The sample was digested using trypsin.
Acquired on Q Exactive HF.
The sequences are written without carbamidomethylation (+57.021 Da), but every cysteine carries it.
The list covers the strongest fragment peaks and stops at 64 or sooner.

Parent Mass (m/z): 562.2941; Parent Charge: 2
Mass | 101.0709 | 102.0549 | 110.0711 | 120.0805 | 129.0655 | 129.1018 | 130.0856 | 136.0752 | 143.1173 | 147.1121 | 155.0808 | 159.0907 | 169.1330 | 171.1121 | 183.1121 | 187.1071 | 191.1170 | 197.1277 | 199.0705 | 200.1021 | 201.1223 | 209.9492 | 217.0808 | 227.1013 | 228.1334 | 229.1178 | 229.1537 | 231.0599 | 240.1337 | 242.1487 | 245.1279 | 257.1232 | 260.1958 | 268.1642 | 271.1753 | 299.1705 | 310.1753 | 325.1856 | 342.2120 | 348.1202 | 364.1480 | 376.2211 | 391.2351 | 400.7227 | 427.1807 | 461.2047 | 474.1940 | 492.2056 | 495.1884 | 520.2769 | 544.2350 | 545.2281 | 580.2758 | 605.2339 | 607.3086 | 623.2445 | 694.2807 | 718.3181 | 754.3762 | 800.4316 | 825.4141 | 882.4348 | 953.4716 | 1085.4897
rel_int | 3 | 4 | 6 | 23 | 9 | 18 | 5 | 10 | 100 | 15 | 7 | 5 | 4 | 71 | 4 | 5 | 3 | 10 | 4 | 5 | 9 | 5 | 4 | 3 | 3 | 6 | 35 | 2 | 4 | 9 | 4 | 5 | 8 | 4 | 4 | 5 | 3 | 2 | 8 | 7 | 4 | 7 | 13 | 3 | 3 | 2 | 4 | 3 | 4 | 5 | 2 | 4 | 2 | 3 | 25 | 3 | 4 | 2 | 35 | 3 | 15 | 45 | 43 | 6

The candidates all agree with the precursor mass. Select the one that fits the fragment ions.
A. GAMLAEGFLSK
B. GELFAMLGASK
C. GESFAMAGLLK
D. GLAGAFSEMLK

Candidate D, GLAGAFSEMLK. Matched fragment ions of the b and y series: 2 for A, 1 for B, 5 for C and 12 for D.

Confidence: high, 99%
Fragment assignments:
* 101.0709 = internal-AG-CO
* 102.0549 = Imm-E
* 120.0805 = Imm-F
* 129.0655 = internal-AG
* 129.1018 = y(1)-H2O
* 130.0856 = y(1)-NH3
* 143.1173 = a(2)
* 147.1121 = y(1)
* 171.1121 = b(2)
* 199.0705 = internal-SE-H2O
* 200.1021 = internal-AGA
* 217.0808 = internal-SE
* 242.1487 = b(3)
* 260.1958 = y(2)
* 271.1753 = a(4)
* 299.1705 = b(4)
* 348.1202 = internal-SEM
* 364.1480 = internal-FSE
* 391.2351 = y(3)
* 461.2047 = internal-SEML
* 495.1884 = internal-FSEM
* 520.2769 = y(4)
* 607.3086 = y(5)
* 754.3762 = y(6)
* 825.4141 = y(7)
* 882.4348 = y(8)
* 953.4716 = y(9)